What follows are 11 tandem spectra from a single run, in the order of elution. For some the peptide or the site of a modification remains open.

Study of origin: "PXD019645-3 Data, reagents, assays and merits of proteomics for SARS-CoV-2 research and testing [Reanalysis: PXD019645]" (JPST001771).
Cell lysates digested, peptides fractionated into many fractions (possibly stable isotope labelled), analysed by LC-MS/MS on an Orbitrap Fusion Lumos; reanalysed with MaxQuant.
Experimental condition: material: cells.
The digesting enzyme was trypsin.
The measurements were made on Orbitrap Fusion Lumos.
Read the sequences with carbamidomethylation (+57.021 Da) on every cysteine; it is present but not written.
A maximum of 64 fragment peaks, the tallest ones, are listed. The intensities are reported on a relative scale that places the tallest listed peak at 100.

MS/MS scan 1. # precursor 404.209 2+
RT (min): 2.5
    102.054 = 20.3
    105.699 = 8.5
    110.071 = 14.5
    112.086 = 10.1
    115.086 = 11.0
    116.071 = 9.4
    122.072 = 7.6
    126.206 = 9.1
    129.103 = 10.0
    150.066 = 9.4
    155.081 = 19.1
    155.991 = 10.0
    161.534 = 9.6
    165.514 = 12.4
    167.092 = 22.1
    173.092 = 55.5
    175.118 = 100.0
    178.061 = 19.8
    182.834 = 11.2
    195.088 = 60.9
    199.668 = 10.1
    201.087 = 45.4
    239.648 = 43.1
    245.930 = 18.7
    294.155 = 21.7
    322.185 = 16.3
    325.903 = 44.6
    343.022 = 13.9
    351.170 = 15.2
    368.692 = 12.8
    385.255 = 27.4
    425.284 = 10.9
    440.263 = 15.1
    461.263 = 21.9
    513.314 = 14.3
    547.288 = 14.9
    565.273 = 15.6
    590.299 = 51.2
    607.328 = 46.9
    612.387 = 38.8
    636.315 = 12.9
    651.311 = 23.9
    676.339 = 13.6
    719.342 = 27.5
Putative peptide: unassigned

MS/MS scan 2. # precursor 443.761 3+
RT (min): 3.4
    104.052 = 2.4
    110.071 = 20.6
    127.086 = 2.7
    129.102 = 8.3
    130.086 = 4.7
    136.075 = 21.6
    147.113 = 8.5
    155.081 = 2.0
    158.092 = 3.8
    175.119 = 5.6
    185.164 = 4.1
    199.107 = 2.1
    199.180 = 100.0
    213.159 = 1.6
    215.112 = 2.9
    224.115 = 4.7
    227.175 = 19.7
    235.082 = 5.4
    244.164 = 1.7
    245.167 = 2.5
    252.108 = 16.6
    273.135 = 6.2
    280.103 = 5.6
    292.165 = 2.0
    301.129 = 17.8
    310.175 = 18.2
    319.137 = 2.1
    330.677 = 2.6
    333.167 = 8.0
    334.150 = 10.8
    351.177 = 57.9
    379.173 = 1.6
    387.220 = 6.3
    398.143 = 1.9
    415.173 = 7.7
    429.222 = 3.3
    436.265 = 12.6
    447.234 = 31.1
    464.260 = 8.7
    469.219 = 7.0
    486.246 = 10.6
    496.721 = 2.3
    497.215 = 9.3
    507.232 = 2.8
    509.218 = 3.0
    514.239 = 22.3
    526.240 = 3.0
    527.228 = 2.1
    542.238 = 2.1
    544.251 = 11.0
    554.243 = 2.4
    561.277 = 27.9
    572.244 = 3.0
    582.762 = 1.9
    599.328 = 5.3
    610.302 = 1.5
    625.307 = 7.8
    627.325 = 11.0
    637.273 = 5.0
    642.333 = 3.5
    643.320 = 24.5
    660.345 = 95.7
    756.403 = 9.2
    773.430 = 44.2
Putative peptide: none found

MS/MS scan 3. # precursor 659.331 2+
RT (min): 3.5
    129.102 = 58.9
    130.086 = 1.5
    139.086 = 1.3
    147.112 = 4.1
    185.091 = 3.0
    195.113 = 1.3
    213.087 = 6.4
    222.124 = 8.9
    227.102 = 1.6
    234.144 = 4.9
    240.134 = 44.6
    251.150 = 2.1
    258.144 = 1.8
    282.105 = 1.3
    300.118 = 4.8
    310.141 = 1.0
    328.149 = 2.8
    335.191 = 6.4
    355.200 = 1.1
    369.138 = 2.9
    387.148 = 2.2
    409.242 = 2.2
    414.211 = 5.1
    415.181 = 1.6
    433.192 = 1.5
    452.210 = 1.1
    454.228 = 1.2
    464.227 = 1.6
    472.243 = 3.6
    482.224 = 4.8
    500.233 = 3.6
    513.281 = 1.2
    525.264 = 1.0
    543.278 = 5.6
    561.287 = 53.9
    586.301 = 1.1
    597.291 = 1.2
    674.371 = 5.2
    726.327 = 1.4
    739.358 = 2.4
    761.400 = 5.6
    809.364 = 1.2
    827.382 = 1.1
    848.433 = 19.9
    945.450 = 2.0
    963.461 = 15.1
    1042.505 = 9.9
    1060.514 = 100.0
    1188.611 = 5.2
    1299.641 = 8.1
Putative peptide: unassigned

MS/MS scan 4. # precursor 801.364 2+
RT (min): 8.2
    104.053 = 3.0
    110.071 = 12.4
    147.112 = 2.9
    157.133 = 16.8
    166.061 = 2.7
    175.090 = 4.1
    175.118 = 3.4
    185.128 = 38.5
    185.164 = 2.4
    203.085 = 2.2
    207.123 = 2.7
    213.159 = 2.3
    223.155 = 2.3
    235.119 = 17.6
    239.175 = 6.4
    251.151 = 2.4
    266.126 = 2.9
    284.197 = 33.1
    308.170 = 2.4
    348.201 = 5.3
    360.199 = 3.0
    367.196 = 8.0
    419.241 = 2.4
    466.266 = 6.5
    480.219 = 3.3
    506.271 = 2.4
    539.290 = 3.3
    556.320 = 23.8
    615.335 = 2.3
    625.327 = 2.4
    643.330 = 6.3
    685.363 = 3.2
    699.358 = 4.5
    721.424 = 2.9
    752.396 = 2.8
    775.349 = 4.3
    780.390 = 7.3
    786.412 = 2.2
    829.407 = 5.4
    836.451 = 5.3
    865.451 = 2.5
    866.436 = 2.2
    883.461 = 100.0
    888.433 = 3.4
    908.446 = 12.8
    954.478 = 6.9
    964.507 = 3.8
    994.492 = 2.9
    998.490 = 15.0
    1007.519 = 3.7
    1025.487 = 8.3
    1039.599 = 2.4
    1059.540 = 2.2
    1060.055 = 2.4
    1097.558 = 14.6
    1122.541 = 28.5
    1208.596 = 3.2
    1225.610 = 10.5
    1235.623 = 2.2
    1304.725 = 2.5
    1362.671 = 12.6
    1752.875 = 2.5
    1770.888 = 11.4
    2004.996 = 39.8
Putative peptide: unassigned
Part of the spectrum fits: ALVLPHIASHHQVDPTEPVGGAR, 3+, precursor 801.10. Ions: y1 = 175.118, b2 = 185.128, b3 = 284.197, y4 = 360.199, y6 = 556.320, y7 = 685.363, y8 = 786.412, y9 = 883.461, y10 = 998.490, b10 = 1039.599, y11 = 1097.558, y12 = 1225.610, b12 = 1304.725, y13 = 1362.671, y17 = 1770.888, y19 = 2004.996

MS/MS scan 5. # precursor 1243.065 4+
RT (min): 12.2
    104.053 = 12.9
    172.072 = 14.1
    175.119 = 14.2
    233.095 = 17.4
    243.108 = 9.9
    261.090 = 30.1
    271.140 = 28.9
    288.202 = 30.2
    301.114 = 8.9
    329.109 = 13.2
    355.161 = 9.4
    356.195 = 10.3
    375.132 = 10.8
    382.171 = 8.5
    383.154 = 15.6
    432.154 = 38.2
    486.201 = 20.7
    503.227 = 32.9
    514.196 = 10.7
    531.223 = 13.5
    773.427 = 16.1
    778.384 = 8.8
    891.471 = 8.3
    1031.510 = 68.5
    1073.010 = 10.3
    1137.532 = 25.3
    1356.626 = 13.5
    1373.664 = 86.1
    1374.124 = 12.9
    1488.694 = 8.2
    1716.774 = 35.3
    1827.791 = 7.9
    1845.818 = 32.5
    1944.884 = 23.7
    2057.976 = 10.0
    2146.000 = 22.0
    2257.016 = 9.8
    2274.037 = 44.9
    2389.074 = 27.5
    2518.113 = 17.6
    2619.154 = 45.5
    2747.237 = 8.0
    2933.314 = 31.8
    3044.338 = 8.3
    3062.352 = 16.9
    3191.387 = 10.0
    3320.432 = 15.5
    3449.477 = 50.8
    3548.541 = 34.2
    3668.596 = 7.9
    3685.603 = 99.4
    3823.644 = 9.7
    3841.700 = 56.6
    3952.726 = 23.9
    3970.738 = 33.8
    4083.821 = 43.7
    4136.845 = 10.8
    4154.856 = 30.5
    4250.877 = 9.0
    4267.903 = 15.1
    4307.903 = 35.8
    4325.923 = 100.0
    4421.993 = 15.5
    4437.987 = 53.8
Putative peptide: no peptide assigned

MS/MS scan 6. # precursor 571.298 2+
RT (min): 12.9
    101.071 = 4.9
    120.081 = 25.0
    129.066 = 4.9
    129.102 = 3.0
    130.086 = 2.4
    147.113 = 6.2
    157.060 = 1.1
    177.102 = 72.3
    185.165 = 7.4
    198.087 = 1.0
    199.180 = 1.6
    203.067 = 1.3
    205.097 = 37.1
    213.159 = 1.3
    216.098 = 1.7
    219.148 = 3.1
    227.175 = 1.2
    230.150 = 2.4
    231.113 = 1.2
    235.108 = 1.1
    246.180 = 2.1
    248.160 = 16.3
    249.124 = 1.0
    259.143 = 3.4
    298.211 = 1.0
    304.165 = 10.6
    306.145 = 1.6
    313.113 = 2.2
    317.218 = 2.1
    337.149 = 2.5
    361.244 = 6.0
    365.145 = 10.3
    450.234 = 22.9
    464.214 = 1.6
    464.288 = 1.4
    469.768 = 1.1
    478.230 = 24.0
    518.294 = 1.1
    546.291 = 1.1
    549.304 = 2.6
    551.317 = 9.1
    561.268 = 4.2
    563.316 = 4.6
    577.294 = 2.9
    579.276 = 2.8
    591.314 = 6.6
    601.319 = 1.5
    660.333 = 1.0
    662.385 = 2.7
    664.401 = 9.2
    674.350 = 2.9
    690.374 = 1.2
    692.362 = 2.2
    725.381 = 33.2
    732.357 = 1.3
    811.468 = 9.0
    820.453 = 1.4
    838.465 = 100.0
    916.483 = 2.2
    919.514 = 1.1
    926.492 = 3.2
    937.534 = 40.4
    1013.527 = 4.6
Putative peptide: unidentified

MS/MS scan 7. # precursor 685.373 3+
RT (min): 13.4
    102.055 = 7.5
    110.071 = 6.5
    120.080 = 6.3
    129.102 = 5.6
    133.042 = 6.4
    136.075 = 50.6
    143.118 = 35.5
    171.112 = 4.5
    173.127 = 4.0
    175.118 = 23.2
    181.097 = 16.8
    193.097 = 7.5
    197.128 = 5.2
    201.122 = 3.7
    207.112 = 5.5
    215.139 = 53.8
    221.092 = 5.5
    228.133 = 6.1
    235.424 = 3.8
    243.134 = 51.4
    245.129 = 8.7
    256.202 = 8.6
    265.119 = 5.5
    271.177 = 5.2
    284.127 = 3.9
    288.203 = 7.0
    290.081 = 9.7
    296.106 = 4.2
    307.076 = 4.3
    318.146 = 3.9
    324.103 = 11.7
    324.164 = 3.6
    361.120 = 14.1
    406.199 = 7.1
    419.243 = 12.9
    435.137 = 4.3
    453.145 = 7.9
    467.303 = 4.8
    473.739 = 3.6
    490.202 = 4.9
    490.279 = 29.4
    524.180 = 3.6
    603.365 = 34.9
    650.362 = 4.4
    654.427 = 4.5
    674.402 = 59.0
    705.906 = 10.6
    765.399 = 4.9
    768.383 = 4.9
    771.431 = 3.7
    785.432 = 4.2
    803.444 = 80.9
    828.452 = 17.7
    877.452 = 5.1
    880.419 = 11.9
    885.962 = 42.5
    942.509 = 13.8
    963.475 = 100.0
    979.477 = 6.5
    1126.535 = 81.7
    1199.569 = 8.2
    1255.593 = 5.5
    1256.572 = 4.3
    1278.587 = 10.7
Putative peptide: not identified

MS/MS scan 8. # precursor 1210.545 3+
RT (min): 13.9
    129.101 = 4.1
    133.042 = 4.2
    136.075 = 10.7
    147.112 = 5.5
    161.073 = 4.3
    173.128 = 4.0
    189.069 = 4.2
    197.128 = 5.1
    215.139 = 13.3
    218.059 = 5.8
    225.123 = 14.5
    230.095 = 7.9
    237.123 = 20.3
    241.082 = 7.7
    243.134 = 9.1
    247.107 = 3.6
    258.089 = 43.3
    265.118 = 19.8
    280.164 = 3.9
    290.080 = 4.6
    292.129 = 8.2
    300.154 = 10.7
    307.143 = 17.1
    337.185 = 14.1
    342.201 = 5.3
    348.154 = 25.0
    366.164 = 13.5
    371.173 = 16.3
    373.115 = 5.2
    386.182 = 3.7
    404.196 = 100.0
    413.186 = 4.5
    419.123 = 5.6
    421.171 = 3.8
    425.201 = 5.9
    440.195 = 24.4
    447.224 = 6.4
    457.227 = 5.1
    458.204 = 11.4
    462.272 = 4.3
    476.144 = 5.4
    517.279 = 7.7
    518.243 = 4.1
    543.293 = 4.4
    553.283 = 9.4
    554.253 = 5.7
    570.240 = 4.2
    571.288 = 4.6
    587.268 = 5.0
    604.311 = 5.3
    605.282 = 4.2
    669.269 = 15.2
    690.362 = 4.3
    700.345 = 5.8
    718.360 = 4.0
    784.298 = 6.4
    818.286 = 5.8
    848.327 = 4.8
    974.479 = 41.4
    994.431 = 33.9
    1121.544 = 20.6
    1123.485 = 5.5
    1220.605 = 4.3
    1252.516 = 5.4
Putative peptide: unassigned

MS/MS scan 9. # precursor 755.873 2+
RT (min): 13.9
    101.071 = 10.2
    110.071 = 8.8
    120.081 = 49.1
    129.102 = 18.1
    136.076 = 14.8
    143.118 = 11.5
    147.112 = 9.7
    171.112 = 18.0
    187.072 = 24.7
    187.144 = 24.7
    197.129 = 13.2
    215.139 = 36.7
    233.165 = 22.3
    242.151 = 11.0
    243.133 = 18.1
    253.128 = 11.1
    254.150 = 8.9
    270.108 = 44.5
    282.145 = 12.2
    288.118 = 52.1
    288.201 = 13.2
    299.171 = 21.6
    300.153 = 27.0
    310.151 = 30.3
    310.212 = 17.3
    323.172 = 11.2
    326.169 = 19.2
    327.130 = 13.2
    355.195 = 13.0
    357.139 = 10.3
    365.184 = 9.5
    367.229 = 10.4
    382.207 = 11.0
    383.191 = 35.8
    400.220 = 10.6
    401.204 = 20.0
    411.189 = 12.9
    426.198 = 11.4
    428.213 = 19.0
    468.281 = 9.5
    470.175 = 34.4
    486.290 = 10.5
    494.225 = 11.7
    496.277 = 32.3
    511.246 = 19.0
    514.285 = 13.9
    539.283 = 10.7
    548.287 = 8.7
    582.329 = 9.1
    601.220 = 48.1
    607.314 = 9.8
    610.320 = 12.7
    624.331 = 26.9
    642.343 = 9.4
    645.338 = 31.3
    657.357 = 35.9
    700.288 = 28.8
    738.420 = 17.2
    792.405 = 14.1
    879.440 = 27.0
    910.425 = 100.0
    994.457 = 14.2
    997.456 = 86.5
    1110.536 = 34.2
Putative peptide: no confident match

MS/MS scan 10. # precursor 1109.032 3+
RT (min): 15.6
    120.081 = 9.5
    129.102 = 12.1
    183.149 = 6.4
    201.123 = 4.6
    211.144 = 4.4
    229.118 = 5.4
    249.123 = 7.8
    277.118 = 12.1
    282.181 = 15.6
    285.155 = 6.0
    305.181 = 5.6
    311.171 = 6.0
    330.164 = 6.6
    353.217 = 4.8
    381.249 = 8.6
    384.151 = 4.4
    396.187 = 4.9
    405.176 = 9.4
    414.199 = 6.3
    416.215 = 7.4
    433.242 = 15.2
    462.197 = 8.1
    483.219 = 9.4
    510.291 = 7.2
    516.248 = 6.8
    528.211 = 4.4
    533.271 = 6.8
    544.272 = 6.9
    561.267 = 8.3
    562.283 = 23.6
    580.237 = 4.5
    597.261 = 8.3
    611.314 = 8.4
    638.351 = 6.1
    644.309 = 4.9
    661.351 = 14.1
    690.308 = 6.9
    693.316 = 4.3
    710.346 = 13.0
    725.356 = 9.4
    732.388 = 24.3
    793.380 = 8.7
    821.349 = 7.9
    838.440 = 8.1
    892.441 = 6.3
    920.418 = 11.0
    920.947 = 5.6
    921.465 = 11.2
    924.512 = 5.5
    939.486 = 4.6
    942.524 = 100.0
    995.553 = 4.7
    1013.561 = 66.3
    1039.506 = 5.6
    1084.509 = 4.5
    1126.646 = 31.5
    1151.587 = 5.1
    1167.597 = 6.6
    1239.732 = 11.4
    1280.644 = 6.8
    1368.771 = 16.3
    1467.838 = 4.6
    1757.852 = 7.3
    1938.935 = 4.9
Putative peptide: unidentified

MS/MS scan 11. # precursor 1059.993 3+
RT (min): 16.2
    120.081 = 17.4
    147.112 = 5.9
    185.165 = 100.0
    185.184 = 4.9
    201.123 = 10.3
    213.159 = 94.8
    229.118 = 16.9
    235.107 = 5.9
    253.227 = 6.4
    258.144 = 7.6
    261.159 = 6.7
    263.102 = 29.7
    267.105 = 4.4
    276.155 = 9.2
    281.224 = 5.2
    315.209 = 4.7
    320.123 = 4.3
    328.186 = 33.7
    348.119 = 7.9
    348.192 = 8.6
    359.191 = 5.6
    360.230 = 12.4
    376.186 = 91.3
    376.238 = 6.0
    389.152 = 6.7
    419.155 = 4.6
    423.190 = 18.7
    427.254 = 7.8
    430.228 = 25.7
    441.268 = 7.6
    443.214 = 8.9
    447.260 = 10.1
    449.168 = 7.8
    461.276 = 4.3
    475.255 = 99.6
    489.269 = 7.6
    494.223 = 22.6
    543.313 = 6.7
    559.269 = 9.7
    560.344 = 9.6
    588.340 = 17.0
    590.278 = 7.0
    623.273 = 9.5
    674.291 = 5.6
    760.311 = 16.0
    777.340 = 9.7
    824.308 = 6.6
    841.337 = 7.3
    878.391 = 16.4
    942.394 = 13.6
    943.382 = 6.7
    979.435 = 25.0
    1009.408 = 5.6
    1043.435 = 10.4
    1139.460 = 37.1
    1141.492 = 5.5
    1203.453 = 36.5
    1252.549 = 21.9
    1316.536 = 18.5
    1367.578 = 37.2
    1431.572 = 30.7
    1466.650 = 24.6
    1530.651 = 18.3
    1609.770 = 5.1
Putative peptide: unidentified